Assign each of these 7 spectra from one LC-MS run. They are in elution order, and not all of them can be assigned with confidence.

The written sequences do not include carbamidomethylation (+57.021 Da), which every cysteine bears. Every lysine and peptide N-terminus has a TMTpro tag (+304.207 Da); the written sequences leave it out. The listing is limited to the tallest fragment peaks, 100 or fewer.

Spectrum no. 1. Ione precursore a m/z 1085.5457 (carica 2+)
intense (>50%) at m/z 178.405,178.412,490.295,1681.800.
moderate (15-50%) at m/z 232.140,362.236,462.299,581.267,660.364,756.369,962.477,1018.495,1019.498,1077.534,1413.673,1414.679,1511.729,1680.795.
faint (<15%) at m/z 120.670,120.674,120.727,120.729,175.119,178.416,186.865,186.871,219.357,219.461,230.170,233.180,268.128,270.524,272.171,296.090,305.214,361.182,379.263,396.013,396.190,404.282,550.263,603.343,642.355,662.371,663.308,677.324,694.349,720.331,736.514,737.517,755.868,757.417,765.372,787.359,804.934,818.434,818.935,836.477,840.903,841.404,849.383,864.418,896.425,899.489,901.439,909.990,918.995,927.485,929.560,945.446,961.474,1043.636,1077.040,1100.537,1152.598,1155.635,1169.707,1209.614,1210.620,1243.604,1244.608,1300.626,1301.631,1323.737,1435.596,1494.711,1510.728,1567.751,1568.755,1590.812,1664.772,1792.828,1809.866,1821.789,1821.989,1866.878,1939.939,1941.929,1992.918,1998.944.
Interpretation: GQP(+15.99)GPP(+15.99)GPQGPP(+15.99)GIGYEGR
P(correct): 0.75
Fragment matches: 175.119 (y1) | 232.140 (y2) | 268.128 (internal P(+15.99)GP) | 305.214 (cleaved tag) | 361.182 (y3) | 362.236 (b1) | 396.190 (internal QP(+15.99)GP) | 462.299 (a2) | 490.295 (b2) | 550.263 (internal PP(+15.99)GPQG) | 581.267 (y5) | 603.343 (b3) | 642.355 (b4-H2O) | 660.364 (b4) | 677.324 (y6-NH3) | 694.349 (y6) | 755.868 (y15++) | 757.417 (b5) | 840.903 (y17++) | 864.418 (y8) | 896.425 (y18-NH3++) | 899.489 (a7) | 927.485 (b7) | 961.474 (y9) | 1018.495 (y10) | 1019.498 (y10 isotope) | 1077.040 (precursor-NH3++) | 1077.534 (precursor-NH3++ isotope) | 1152.598 (b9) | 1209.614 (b10) | 1210.620 (b10 isotope) | 1243.604 (y12) | 1300.626 (y13) | 1413.673 (y14) | 1414.679 (y14 isotope) | 1510.728 (y15) | 1567.751 (y16) | 1680.795 (y17)

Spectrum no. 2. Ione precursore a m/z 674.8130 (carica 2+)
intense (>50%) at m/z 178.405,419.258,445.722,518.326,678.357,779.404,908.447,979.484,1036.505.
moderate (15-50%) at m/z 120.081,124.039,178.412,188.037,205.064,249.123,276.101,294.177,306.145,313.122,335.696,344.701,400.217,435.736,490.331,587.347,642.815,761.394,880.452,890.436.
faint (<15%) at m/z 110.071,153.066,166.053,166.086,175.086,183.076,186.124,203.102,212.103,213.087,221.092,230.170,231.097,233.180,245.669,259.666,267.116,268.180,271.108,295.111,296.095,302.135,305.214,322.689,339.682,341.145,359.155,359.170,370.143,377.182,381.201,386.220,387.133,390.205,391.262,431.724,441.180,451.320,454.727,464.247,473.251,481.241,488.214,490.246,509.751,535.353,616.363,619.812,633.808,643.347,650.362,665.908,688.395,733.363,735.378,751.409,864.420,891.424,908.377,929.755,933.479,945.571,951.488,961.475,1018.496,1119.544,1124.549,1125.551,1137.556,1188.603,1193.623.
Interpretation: NVCTEAGM(+15.99)F
P(correct): 0.99
Fragment matches: 120.081 (imm F) | 166.086 (y1) | 203.102 (internal TE-CO) | 205.064 (internal GM(+15.99)) | 213.087 (internal TE-H2O) | 231.097 (internal TE) | 249.123 (y2-CH4SO) | 276.101 (internal AGM(+15.99)) | 295.111 (y2-H2O) | 302.135 (internal TEA) | 305.214 (cleaved tag) | 306.145 (y3-CH4SO) | 313.122 (y2) | 359.155 (internal TEAG) | 370.143 (y3) | 377.182 (y4-CH4SO) | 391.262 (a1) | 419.258 (b1) | 441.180 (y4) | 490.331 (a2) | 518.326 (b2) | 642.815 (precursor-CH4SO++) | 650.362 (a3) | 678.357 (b3) | 751.409 (a4) | 761.394 (b4-H2O) | 779.404 (b4) | 880.452 (a5) | 890.436 (b5-H2O) | 891.424 (b5-NH3) | 908.447 (b5) | 951.488 (a6) | 961.475 (b6-H2O) | 979.484 (b6) | 1018.496 (b7-H2O) | 1036.505 (b7) | 1119.544 (b8-CH4SO)

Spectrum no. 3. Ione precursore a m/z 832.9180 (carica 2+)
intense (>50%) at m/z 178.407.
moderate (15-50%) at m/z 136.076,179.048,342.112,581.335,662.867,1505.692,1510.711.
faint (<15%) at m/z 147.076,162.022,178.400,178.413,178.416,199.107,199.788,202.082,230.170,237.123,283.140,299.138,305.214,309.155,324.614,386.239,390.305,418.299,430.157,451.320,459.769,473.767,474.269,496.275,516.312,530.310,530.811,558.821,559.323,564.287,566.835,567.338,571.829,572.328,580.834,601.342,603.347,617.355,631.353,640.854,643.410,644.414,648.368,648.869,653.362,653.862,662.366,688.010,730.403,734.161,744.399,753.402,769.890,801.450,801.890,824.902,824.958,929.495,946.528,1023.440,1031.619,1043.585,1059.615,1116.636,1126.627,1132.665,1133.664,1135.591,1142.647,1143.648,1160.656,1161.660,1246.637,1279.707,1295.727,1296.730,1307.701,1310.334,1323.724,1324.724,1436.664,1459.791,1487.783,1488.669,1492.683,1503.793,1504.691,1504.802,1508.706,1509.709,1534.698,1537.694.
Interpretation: LRENELTYYC
P(correct): 0.99
Fragment matches: 136.076 (imm Y) | 179.048 (y1) | 305.214 (cleaved tag) | 342.112 (y2) | 390.305 (a1) | 418.299 (b1) | 473.767 (b5++) | 530.310 (b6++) | 571.829 (b7-H2O++) | 580.834 (b7++) | 653.362 (b8-H2O++) | 662.366 (b8++) | 929.495 (b5-NH3) | 946.528 (b5) | 1031.619 (a6) | 1059.615 (b6) | 1132.665 (a7) | 1133.664 (a7 isotope) | 1142.647 (b7-H2O) | 1160.656 (b7) | 1295.727 (a8) | 1323.724 (b8)

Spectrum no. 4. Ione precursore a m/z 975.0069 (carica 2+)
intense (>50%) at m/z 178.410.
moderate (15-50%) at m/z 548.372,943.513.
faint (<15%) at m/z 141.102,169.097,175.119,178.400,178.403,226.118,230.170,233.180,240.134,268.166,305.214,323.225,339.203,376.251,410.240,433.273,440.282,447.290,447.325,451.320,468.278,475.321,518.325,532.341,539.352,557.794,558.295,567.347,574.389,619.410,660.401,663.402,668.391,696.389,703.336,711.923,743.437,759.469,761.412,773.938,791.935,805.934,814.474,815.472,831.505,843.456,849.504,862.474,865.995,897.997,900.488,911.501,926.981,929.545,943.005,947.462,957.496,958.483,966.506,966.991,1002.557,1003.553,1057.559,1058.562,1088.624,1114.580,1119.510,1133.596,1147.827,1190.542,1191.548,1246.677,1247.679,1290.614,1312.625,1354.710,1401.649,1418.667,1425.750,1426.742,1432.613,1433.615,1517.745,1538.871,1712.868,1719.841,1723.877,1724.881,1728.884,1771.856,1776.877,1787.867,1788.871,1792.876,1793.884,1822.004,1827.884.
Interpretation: QVQVAGDMLPNSTER
P(correct): 0.90
Fragment matches: 175.119 (y1) | 305.214 (cleaved tag) | 433.273 (b1) | 532.341 (b2) | 660.401 (b3) | 703.336 (y6) | 759.469 (b4) | 947.462 (y8) | 1002.557 (b7) | 1003.553 (b7 isotope) | 1119.510 (y10) | 1133.596 (b8) | 1190.542 (y11) | 1246.677 (b9) | 1247.679 (b9 isotope)

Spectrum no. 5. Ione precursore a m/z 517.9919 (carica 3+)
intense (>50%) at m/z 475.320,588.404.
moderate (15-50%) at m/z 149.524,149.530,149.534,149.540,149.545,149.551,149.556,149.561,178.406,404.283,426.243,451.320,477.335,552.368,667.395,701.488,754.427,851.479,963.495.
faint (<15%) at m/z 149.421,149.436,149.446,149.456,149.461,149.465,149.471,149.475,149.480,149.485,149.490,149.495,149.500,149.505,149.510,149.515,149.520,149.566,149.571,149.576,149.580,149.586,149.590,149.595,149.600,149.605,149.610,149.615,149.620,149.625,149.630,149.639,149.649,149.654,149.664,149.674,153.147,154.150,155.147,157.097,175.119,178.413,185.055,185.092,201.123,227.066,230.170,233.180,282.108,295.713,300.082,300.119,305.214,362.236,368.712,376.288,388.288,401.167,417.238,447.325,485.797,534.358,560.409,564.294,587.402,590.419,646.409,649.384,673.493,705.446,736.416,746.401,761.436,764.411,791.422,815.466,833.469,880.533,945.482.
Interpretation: GLLLPSDTK
P(correct): 0.99
Fragment matches: 157.097 (internal PS-CO) | 185.092 (internal PS) | 282.108 (internal PSD-H2O) | 300.119 (internal PSD) | 305.214 (cleaved tag) | 362.236 (b1) | 368.712 (y4-H2O++) | 401.167 (internal PSDT) | 417.238 (y5-H2O++) | 426.243 (y5++) | 447.325 (a2) | 451.320 (y1) | 475.320 (b2) | 534.358 (y2-H2O) | 552.368 (y2) | 560.409 (a3) | 588.404 (b3) | 649.384 (y3-H2O) | 667.395 (y3) | 673.493 (a4) | 701.488 (b4) | 736.416 (y4-H2O) | 754.427 (y4) | 833.469 (y5-H2O) | 851.479 (y5)

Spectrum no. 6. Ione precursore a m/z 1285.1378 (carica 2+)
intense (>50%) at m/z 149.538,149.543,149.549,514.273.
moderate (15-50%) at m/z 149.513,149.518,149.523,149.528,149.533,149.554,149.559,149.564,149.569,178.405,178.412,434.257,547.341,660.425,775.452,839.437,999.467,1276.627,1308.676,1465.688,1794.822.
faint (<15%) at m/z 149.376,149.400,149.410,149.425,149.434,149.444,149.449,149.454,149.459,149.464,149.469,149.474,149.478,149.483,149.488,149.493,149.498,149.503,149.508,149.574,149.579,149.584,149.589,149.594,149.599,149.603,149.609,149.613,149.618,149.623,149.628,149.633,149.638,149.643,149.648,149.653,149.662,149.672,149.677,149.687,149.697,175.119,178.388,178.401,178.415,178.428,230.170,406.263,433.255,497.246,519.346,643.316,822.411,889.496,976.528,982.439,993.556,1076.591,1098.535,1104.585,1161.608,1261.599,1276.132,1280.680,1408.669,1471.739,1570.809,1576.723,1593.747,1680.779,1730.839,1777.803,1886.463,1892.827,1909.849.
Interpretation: EIIDNSQGFYVCPVEPQNR
P(correct): 0.99
Fragment matches: 175.119 (y1) | 406.263 (a1) | 434.257 (b1) | 497.246 (y4-NH3) | 514.273 (y4) | 519.346 (a2) | 547.341 (b2) | 643.316 (y5) | 660.425 (b3) | 775.452 (b4) | 822.411 (y7-NH3) | 839.437 (y7) | 889.496 (b5) | 976.528 (b6) | 982.439 (y8-NH3) | 999.467 (y8) | 1076.591 (a7) | 1098.535 (y9) | 1104.585 (b7) | 1161.608 (b8) | 1261.599 (y10) | 1276.132 (precursor-H2O++) | 1276.627 (precursor-NH3++) | 1280.680 (a9) | 1308.676 (b9) | 1408.669 (y11) | 1465.688 (y12) | 1471.739 (b10) | 1570.809 (b11) | 1576.723 (y13-NH3) | 1593.747 (y13) | 1680.779 (y14) | 1730.839 (b12) | 1777.803 (y15-NH3) | 1794.822 (y15) | 1892.827 (y16-NH3) | 1909.849 (y16)

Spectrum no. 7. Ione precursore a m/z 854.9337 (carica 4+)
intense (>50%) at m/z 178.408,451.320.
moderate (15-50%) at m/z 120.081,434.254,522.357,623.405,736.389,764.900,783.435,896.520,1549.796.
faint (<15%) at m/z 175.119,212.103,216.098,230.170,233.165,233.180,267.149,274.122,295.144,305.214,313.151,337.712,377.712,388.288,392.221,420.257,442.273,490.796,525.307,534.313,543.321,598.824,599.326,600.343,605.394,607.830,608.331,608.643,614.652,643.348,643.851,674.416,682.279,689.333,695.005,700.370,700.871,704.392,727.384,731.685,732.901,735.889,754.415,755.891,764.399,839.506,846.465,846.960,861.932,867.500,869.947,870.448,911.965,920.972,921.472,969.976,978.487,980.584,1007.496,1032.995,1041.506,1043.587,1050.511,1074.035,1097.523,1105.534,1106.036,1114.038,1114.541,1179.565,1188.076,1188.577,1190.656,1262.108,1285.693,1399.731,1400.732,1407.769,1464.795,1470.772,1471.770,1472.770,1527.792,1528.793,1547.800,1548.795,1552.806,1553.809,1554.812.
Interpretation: HTGPGILSM(+15.99)ANAGPNTN(+0.98)GSQFFICTAK
P(correct): 0.75
Alternative assignments: HTGPGILSM(+15.99)ANAGPN(+0.98)TNGSQFFICTAK (prob. 0.15)
Same sequence; the site is what is uncertain.
Fragment matches for the first candidate: 120.081 (imm F) | 212.103 (internal PN) | 216.098 (internal NT) | 267.149 (internal FF-CO) | 274.122 (internal IC) | 295.144 (internal FF) | 305.214 (cleaved tag) | 313.151 (internal PNT) | 377.712 (b5++) | 392.221 (y4++) | 434.254 (b6++) | 442.273 (b1) | 451.320 (y1) | 490.796 (b7++) | 522.357 (y2) | 525.307 (b2-H2O) | 534.313 (b8++) | 543.321 (b2) | 598.824 (b9-H2O++) | 599.326 (b9-H2O++ isotope) | 600.343 (b3) | 605.394 (y3-H2O) | 607.830 (b9++) | 608.331 (b9++ isotope) | 623.405 (y3) | 643.348 (b10++) | 700.370 (b11++) | 700.871 (b11++ isotope) | 735.889 (b12++) | 754.415 (b5) | 755.891 (b13-NH3++) | 764.399 (b13++) | 764.900 (b13++ isotope) | 783.435 (y4) | 839.506 (a6) | 867.500 (b6) | 869.947 (b15++) | 896.520 (y5) | 911.965 (b16-NH3++) | 980.584 (b7) | 1041.506 (b19-NH3++) | 1043.587 (y6) | 1105.534 (b20-NH3++) | 1106.036 (b20-NH3++ isotope) | 1114.038 (b20++) | 1114.541 (b20++ isotope) | 1190.656 (y7) | 1285.693 (b10) | 1399.731 (b11) | 1400.732 (b11 isotope) | 1470.772 (b12) | 1471.770 (b12 isotope) | 1472.770 (b12 2nd isotope) | 1527.792 (b13) | 1528.793 (b13 isotope)

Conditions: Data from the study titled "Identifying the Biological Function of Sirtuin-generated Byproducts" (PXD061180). This sample is of Homo sapiens origin. Digestion was done with trypsin. How were the spectra acquired? On Orbitrap Fusion Lumos, using HCD.